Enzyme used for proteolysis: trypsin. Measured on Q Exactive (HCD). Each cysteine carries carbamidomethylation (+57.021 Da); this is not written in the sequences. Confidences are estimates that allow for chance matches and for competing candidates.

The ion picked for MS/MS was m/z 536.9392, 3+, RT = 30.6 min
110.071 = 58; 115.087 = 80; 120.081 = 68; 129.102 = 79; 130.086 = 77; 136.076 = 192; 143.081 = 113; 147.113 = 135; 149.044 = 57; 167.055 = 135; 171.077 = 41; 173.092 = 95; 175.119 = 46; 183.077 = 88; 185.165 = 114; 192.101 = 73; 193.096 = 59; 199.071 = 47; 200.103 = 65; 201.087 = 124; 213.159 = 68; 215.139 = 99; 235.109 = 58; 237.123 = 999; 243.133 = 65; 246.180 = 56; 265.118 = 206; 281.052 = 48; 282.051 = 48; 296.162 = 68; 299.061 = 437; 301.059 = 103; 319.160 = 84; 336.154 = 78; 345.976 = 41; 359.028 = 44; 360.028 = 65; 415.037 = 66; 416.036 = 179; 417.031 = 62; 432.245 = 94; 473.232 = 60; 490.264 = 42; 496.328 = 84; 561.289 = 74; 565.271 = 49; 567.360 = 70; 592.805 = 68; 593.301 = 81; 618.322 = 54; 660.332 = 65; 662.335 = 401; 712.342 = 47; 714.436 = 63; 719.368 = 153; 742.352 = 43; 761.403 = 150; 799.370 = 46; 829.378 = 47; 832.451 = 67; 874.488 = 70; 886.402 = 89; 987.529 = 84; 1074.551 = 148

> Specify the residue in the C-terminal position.
Lysine (K)

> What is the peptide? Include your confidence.
* TYAAQSGSEFAHLVK (prob. 99%)

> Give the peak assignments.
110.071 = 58 immonium H; 115.087 = 80 ?; 120.081 = 68 immonium F; 129.102 = 79 y1-H2O; 130.086 = 77 y1-NH3; 136.076 = 192 immonium Y; 143.081 = 113 ?; 147.113 = 135 y1; 149.044 = 57 ?; 167.055 = 135 ?; 171.077 = 41 ?; 173.092 = 95 ?; 175.119 = 46 ?; 183.077 = 88 ?; 185.165 = 114 ?; 192.101 = 73 ?; 193.096 = 59 ?; 199.071 = 47 ?; 200.103 = 65 ?; 201.087 = 124 ?; 213.159 = 68 ?; 215.139 = 99 ?; 235.109 = 58 ?; 237.123 = 999 a2; 243.133 = 65 ?; 246.180 = 56 y2; 265.118 = 206 b2; 281.052 = 48 ?; 282.051 = 48 ?; 296.162 = 68 ?; 299.061 = 437 ?; 301.059 = 103 ?; 319.160 = 84 ?; 336.154 = 78 b3; 345.976 = 41 ?; 359.028 = 44 ?; 360.028 = 65 ?; 415.037 = 66 ?; 416.036 = 179 ?; 417.031 = 62 ?; 432.245 = 94 ?; 473.232 = 60 ?; 490.264 = 42 ?; 496.328 = 84 y4; 561.289 = 74 ?; 565.271 = 49 ?; 567.360 = 70 y5; 592.805 = 68 y11-H2O++; 593.301 = 81 y11-NH3++; 618.322 = 54 ?; 660.332 = 65 ?; 662.335 = 401 ?; 712.342 = 47 ?; 714.436 = 63 y6; 719.368 = 153 ?; 742.352 = 43 ?; 761.403 = 150 ?; 799.370 = 46 ?; 829.378 = 47 ?; 832.451 = 67 ?; 874.488 = 70 ?; 886.402 = 89 ?; 987.529 = 84 y9; 1074.551 = 148 y10

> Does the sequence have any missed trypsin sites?
The peptide contains none.